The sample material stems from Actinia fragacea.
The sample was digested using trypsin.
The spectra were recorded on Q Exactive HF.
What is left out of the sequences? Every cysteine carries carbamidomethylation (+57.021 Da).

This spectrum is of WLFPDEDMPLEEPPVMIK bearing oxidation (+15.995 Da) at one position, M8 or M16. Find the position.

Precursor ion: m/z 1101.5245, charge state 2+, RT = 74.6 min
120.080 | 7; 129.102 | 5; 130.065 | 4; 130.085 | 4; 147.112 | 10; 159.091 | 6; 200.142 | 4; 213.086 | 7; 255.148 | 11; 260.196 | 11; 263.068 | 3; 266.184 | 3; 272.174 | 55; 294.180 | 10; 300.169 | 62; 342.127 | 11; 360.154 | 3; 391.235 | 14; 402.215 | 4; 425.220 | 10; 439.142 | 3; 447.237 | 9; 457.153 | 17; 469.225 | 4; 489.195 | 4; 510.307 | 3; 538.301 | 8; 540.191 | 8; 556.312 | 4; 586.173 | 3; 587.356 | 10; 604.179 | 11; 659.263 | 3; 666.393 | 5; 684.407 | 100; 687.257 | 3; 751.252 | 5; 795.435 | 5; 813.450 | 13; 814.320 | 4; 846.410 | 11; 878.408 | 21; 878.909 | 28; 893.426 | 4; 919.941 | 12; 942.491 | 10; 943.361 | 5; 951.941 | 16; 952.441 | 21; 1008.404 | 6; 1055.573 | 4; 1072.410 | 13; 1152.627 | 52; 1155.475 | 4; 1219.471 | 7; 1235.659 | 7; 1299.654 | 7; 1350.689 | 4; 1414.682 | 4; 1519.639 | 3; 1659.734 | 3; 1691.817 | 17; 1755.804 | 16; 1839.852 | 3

ion(s): y3 at 391.235, y6 at 684.407 and y10 at 1152.627 | fits: M8 | does not fit: M16. Modification site M8, peptide WLFPDEDM[Oxidation]PLEEPPVMIK.

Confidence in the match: 99%
Ions assigned: 147.112 (y1); 260.196 (y2); 391.235 (y3); 587.356 (y5); 684.407 (y6); 813.450 (y7); 942.491 (y8); 1055.573 (y9); 1152.627 (y10); 1299.654 (y11); 1414.682 (y12); 1755.804 (y15); 878.408 (y15^2); 951.941 (y16^2); 300.169 (b2); 447.237 (b3); 129.102 (y1-H2O); 130.085 (y1-NH3); 795.435 (y7-H2O); 1235.659 (y11-CH4SO); 1350.689 (y12-CH4SO); 1691.817 (y15-CH4SO); 846.410 (y15-CH4SO^2); 919.941 (y16-CH4SO^2); 272.174 (a2); 213.086 (int. PD); 263.068 (int. DM[Oxidation]); 294.180 (int. PPV); 342.127 (int. PDE); 360.154 (int. FPD); 425.220 (int. PPVM); 457.153 (int. PDED); 469.225 (int. PLEE); 489.195 (int. FPDE); 538.301 (int. PPVMI); 120.080 (imm. F); 159.091 (imm. W); 878.909 (y15^2 M+1); 952.441 (y16^2 M+1)